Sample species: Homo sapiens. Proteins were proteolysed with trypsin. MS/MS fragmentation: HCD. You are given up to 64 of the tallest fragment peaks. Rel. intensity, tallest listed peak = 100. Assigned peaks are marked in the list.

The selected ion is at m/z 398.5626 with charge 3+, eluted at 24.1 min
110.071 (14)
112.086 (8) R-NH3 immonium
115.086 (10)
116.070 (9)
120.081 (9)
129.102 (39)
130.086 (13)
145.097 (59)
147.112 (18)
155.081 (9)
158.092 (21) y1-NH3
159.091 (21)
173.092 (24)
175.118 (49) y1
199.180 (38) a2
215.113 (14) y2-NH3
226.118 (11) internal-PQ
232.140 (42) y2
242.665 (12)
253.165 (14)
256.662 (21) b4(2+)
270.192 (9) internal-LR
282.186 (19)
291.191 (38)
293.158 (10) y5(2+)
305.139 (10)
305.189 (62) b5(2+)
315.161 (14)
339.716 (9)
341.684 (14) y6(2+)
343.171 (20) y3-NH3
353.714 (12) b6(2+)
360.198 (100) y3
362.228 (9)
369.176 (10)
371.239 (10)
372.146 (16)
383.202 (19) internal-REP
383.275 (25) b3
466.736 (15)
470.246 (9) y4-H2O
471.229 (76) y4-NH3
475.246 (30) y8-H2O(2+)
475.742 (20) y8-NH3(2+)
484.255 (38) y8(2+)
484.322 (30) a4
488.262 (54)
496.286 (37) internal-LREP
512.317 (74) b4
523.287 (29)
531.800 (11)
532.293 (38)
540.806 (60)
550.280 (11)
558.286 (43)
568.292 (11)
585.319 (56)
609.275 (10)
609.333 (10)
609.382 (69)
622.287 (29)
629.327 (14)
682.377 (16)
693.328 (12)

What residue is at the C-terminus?
Arginine, R.

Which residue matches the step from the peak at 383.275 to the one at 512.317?
A difference of 129.042 is observed; it matches glutamate (E), residue mass 129.043.

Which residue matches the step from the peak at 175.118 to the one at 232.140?
The step is 57.022; glycine (G) has residue mass 57.021 and matches it.

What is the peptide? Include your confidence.
1. LLREPPQQGR (prob. 99%)